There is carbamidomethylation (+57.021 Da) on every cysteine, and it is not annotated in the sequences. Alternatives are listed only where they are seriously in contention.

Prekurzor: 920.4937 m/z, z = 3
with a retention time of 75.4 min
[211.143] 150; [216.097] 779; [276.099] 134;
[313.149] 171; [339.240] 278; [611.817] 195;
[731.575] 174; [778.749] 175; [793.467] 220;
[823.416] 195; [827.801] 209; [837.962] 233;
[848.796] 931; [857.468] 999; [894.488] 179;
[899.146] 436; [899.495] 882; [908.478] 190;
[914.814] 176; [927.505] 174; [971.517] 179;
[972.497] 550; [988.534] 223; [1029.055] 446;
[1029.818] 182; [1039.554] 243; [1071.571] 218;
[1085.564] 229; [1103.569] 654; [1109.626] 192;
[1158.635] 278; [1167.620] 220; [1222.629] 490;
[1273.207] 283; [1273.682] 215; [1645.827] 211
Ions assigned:
y(8): 857.468
y(22)^3+: 848.796
b(2): 216.097
y(19)^2+: 1103.569
y(9): 972.497
y(11): 1222.629
b(18)^2+: 1029.055
internal PLK: 339.240
y(20)-18^2+: 1158.635
b(14)^2+: 837.962
y(10): 1085.564
y(17)^2+: 988.534
y(20)^2+: 1167.620
y(8)-64: 793.467
y(19)-64^2+: 1071.571
y(11)^2+: 611.817
b(17)-18^2+: 971.517
b(15)^2+: 894.488
parent-17^3+: 914.814
b(3): 313.149
internal PL: 211.143
Candidate: TNPLKETLQNVWIHLDGPGVM(+15.99)RPK
How sure: likely, 75%
Next best: TNPLKETLQNVWIHLDGP(+15.99)GVMRPK - long shot, 15%

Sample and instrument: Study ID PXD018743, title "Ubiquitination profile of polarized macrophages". Biological source: Mus musculus. Sample details: material: macrophages; treatment: interleukin-4; extract: K-ε-GG ubiquitin remnant peptide enrichment. The protease used was trypsin. Fragmentation by HCD; spectra measured on Q Exactive.